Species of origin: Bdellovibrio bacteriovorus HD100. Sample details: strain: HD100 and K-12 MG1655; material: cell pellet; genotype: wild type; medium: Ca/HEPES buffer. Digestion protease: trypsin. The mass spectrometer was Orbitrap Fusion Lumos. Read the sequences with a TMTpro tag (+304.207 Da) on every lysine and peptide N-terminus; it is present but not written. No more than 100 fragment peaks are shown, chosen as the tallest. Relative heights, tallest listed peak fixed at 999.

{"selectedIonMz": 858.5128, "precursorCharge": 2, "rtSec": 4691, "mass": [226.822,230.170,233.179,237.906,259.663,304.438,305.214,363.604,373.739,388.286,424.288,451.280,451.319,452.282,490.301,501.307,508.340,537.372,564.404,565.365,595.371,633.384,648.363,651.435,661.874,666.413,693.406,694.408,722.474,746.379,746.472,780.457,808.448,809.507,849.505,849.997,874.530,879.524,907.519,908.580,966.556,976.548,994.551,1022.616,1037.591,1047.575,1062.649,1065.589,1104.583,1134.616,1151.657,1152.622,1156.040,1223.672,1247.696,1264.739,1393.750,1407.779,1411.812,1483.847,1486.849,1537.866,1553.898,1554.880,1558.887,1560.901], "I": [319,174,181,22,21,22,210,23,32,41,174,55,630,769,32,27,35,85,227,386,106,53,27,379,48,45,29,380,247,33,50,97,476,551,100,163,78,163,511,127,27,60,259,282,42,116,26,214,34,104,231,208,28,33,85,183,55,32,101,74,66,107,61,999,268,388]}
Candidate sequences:
  FIENVSASLK - 99%
Modifications: only the fixed ones | Calculated mass: 1715.0115 Da | Matched intensity: 67% | Bond coverage: 9 of 9 | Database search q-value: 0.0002
Fragment matches: 451.319 [y1]; 564.404 [y2]; 651.435 [y3]; 722.474 [y4]; 809.507 [y5]; 908.580 [y6]; 1022.616 [y7]; 1151.657 [y8]; 1264.739 [y9]; 452.282 [b1]; 565.365 [b2]; 694.408 [b3]; 808.448 [b4]; 907.519 [b5]; 994.551 [b6]; 1065.589 [b7]; 1152.622 [b8]; 976.548 [b6-H2O]; 1047.575 [b7-H2O]; 1134.616 [b8-H2O]; 1247.696 [b9-H2O]; 424.288 [a1]; 537.372 [a2]; 666.413 [a3]; 780.457 [a4]; 879.524 [a5]; 966.556 [a6]; 1037.591 [a7]; 849.505 [precursor-H2O(2+)]; 849.997 [precursor-NH3(2+)]; 305.214 [cleaved tag]